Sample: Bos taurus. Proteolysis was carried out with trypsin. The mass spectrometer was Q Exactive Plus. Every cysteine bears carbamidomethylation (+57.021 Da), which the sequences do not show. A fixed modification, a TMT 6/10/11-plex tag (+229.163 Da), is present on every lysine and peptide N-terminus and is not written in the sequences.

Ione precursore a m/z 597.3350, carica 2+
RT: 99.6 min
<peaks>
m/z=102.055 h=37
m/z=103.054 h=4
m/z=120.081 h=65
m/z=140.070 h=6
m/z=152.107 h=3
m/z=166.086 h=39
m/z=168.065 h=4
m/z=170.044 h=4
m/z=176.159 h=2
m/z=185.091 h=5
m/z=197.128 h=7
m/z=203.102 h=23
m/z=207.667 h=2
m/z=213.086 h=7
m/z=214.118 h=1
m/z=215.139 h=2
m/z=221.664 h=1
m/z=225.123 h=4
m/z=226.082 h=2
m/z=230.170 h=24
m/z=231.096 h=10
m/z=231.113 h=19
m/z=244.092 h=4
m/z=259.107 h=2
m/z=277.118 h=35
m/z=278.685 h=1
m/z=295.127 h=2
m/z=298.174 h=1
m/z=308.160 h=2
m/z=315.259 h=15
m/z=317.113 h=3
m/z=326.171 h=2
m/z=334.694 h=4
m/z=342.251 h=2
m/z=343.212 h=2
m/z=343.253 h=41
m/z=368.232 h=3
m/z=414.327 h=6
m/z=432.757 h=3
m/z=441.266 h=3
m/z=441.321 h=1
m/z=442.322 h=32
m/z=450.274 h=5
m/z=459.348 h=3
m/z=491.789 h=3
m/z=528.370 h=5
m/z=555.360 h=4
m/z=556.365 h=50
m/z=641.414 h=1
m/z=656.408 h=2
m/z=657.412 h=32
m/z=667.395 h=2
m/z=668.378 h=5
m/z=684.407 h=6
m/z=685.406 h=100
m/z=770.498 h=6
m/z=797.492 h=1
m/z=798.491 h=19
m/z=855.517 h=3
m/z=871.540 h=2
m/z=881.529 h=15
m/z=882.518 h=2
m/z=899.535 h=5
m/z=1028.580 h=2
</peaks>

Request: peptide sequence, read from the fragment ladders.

Precursor (2+) at m/z 597.3350: neutral mass 1192.655 Da.

b ladder, read from the N-terminal end, beginning with a proton (1.007):
b1 343.253: +342.246 = L/I with the terminal +229.16
b2 442.322: +99.069 = V
b3 556.365: +114.043 = N
b4 685.406: +129.041 = E
b5 798.491: +113.085 = L/I
b6 899.535: +101.044 = T
b7 1028.580: +129.045 = E
From the last b ion up to MH+ less water: 147.07 = F

The matched sequence, LVNELTEF, has a theoretical mass of 1192.654 Da. Note that the steps do not separate L from I.

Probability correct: 0.99
Marked peaks: b4+ 685.41, immonium F 120.08, b3+ 556.37, b1+ 343.25, y1+ 166.09, immonium E 102.06, y2-H2O+ 277.12, a4+ 657.41, b2+ 442.32, cleaved tag 230.17, int TE-CO 203.10, b5+ 798.49, a1+ 315.26, b6-H2O+ 881.53, int TE 231.10, int LT-H2O 197.13, int TE-H2O 213.09, a5+ 770.50, a2+ 414.33, a3+ 528.37, b6+ 899.54, b4-NH3+ 668.38, int NE 244.09, b6-NH3+ 882.52, a6+ 871.54, int LT 215.14, b4-H2O+ 667.40, int NE-H2O 226.08, y2+ 295.13, b7+ 1028.58, int VN 214.12